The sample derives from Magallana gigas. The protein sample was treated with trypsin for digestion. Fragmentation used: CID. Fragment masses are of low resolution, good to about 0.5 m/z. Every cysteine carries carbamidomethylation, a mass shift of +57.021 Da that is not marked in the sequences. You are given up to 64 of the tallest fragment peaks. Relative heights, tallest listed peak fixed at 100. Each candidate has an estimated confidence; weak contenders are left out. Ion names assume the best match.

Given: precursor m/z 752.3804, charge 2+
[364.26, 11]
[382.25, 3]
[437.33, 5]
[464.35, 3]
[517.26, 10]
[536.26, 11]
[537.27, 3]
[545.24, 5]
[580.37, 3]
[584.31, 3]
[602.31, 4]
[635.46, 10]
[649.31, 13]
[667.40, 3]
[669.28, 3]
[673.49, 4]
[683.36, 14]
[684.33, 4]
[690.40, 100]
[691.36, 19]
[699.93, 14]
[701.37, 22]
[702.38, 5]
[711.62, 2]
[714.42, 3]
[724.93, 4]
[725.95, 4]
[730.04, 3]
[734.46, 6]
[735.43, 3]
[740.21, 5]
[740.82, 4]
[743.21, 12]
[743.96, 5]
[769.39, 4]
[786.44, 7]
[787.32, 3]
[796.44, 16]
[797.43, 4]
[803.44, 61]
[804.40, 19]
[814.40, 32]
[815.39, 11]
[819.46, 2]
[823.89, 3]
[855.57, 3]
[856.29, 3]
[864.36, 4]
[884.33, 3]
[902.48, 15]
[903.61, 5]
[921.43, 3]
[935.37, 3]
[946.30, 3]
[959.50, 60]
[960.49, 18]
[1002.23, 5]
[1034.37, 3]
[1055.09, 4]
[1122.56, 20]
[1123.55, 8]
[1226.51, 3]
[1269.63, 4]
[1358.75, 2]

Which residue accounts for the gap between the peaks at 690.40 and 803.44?
The gap comes to 113.04. The residue that fits is leucine or isoleucine (L/I), residue mass 113.08.

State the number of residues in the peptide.
The peptide is 13 residues long.

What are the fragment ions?
464.35	y4
690.40	y6
803.44	y7
902.48	y8
959.50	y9
1122.56	y10
1269.63	y11
635.46	y11(2+)
382.25	b3
545.24	b4
602.31	b5
701.37	b6
814.40	b7
1226.51	b11
364.26	b3-H2O
584.31	b5-H2O
683.36	b6-H2O
796.44	b7-H2O
517.26	a4
743.21	parent-H2O(2+)
684.33	b6-H2O M+1
691.36	y6 M+1
702.38	b6 M+1
797.43	b7-H2O M+1
804.40	y7 M+1
815.39	b7 M+1
903.61	y8 M+1
960.49	y9 M+1
1123.55	y10 M+1

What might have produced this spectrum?
FSFYGVIPESVMK (prob. 99%)